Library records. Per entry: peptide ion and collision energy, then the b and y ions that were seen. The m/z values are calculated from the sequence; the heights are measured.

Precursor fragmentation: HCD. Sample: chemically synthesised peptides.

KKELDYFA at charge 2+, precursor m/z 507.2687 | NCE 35
> 237.123 = 1.000 (y2)
> 257.197 = 0.200 (b2)
> 307.679 = 0.080 (b5++)
> 386.240 = 0.110 (b3)
> 389.211 = 0.200 (b6++)
> 400.187 = 0.010 (y3)
> 462.745 = 0.070 (b7++)
> 499.324 = 0.210 (b4)
> 614.351 = 0.440 (b5)
> 777.414 = 1.000 (b6)
> 885.435 = 0.020 (y7)
> 924.483 = 0.110 (b7)

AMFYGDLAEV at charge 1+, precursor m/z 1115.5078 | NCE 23
> 350.153 = 0.100 (b3)
> 570.238 = 0.070 (b5)
> 603.298 = 0.140 (y6)
> 685.265 = 0.340 (b6)
> 766.362 = 0.190 (y7)
> 798.349 = 0.650 (b7)
> 869.386 = 1.000 (b8)
> 913.430 = 0.220 (y8)
> 998.429 = 0.720 (b9)

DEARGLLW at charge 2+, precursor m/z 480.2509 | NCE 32
> 205.097 = 0.680 (y1)
> 245.077 = 0.080 (b2)
> 318.181 = 0.140 (y2)
> 472.215 = 0.060 (b4)
> 529.237 = 0.100 (b5)
> 642.321 = 0.800 (b6)
> 644.388 = 0.030 (y5)
> 715.425 = 0.260 (y6)
> 755.405 = 1.000 (b7)

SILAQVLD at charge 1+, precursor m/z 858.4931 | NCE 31
> 201.123 = 0.520 (b2)
> 247.129 = 0.140 (y2)
> 314.207 = 1.000 (b3)
> 385.245 = 0.590 (b4)
> 513.303 = 0.370 (b5)
> 612.372 = 0.410 (b6)

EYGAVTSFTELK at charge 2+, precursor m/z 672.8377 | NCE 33
> 147.113 = 0.120 (y1)
> 260.197 = 0.210 (y2)
> 293.113 = 0.110 (b2)
> 350.135 = 0.170 (b3)
> 389.239 = 0.090 (y3)
> 421.172 = 0.090 (b4)
> 490.287 = 0.210 (y4)
> 520.240 = 0.020 (b5)
> 637.356 = 0.150 (y5)
> 724.388 = 0.360 (y6)
> 825.435 = 1.000 (y7)
> 924.504 = 0.490 (y8)
> 995.541 = 0.090 (y9)
> 1052.562 = 0.490 (y10)

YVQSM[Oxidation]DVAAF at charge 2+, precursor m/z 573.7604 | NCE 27
> 166.086 = 1.000 (y1)
> 237.123 = 0.520 (y2)
> 263.139 = 0.080 (b2)
> 308.160 = 0.030 (y3)
> 391.198 = 0.050 (b3)
> 478.230 = 0.020 (b4)
> 625.265 = 0.020 (b5)
> 740.292 = 0.200 (b6)
> 839.360 = 0.180 (b7)
> 910.398 = 0.230 (b8)
> 981.435 = 0.140 (b9)

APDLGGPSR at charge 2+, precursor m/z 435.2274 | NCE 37
> 169.097 = 0.120 (b2)
> 175.119 = 0.110 (y1)
> 262.151 = 0.010 (y2)
> 284.124 = 0.300 (b3)
> 359.204 = 0.070 (y3)
> 397.208 = 0.010 (b4)
> 399.709 = 0.110 (y8++)
> 416.225 = 0.220 (y4)
> 473.247 = 1.000 (y5)
> 586.331 = 0.850 (y6)
> 701.358 = 0.960 (y7)
> 798.410 = 0.070 (y8)

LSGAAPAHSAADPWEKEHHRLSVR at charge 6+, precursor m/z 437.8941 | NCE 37
> 175.119 = 0.500 (y1)
> 201.123 = 0.150 (b2)
> 258.145 = 0.080 (b3)
> 274.187 = 0.050 (y2)
> 302.179 = 0.040 (y7+++)
> 315.706 = 0.050 (y5++)
> 329.182 = 0.040 (b4)
> 361.219 = 0.080 (y3)
> 384.235 = 0.280 (y6++)
> 452.765 = 0.570 (y7++)
> 474.303 = 0.190 (y4)
> 492.932 = 0.090 (y11+++)
> 517.286 = 0.330 (y8++)
> 525.283 = 0.280 (y12+++)
> 581.334 = 0.670 (y9++)
> 645.855 = 1.000 (y10++)
> 738.895 = 0.690 (y11++)
> 767.464 = 0.060 (y6)
> 787.421 = 0.650 (y12++)
> 844.934 = 0.040 (y13++)
> 880.453 = 0.040 (y14++)
> 904.522 = 0.040 (y7)
> 915.972 = 0.040 (y15++)
> 928.440 = 0.030 (b18++)
> 959.488 = 0.090 (y16++)

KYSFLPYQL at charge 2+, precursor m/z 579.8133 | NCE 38
> 132.102 = 0.240 (y1)
> 260.160 = 0.160 (y2)
> 292.166 = 0.110 (b2)
> 368.705 = 0.020 (b6++)
> 379.198 = 0.060 (b3)
> 423.224 = 0.040 (y3)
> 520.277 = 0.080 (y4)
> 526.266 = 0.190 (b4)
> 633.361 = 0.010 (y5)
> 639.350 = 1.000 (b5)
> 736.403 = 0.100 (b6)
> 899.466 = 0.100 (b7)
> 1027.525 = 0.010 (b8)